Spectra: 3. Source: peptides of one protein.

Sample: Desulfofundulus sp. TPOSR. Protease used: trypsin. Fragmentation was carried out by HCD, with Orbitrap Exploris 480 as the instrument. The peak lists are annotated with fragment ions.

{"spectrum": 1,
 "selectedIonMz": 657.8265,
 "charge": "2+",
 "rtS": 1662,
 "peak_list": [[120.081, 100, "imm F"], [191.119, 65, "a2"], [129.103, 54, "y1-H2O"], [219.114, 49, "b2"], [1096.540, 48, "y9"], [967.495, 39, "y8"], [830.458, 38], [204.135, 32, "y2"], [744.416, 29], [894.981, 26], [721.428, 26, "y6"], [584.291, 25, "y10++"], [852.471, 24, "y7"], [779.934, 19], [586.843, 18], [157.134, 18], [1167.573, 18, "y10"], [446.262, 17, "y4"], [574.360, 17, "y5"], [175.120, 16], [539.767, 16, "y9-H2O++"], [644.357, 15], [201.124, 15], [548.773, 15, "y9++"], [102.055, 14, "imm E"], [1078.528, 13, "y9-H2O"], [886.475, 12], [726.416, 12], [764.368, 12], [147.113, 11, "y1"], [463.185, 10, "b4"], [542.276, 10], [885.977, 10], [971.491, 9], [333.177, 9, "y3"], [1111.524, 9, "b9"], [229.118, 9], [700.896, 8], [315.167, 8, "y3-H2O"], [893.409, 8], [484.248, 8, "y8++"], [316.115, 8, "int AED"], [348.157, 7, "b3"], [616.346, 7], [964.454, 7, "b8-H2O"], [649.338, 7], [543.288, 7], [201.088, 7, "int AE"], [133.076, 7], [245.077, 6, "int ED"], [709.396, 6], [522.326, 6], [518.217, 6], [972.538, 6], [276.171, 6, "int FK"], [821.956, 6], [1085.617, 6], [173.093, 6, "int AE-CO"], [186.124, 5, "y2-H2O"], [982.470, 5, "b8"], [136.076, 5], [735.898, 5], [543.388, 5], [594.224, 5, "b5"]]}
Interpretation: FAEDMFKLEGK
Match confidence: 99%

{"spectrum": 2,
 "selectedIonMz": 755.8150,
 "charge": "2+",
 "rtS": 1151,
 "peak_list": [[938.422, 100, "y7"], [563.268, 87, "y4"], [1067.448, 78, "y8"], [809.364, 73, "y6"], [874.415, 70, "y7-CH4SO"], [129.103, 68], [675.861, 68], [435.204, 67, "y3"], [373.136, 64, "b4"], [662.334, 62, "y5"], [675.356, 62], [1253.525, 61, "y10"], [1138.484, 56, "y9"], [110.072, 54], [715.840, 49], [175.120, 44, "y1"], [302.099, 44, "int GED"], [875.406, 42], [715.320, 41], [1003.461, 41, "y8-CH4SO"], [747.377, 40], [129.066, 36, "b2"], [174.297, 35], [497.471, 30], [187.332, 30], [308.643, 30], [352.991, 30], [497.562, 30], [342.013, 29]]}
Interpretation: AGEDAEEM[+15.9949]VQEMR
Match confidence: 99%

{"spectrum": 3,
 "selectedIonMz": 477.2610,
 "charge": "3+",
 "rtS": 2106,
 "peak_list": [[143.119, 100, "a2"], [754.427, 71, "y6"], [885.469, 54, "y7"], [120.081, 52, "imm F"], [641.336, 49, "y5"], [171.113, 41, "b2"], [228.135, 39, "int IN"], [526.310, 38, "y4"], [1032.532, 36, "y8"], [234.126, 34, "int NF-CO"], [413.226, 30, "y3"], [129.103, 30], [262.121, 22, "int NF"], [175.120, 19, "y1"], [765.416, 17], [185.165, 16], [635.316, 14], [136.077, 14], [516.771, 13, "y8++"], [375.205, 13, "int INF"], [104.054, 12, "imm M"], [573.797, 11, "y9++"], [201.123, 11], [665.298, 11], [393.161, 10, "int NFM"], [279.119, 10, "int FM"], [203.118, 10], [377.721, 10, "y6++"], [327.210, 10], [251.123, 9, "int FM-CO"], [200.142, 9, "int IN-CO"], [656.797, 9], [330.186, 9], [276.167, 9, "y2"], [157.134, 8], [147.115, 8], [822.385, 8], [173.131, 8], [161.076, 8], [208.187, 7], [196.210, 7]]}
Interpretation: AVINFMLDLHTR
Match confidence: 99%

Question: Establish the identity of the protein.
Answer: Serine--tRNA ligase (serS, A0A1M6LFE2, Desulfofundulus thermosubterraneus).

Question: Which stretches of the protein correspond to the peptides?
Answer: AGEDAEEMVQEMR (64-76), AVINFMLDLHTR (175-186), FAEDMFKLEGK (213-223).

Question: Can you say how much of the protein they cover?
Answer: 36 out of 424 residues (8%).